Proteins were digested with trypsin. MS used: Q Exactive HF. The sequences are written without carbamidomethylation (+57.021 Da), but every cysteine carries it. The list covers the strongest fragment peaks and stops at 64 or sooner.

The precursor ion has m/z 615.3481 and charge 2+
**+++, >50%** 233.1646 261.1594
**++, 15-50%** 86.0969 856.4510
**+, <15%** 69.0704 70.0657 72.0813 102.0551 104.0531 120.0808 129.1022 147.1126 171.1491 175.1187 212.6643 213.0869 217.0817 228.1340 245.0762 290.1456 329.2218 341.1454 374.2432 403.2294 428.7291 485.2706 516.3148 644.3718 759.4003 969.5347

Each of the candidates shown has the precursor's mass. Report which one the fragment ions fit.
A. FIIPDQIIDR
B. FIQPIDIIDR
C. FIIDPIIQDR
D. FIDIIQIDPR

The answer is A, FIIPDQIIDR.

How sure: confident, 99%
Assignments: 70.0657 (imm P); 86.0969 (imm L/I); 120.0808 (imm F); 175.1187 (y1); 213.0869 (int. PD); 233.1646 (a2); 261.1594 (b2); 290.1456 (y2); 341.1454 (int. PDQ); 374.2432 (b3); 403.2294 (y3); 428.7291 (y7²⁺); 485.2706 (y8²⁺); 516.3148 (y4); 644.3718 (y5); 759.4003 (y6); 856.4510 (y7); 969.5347 (y8)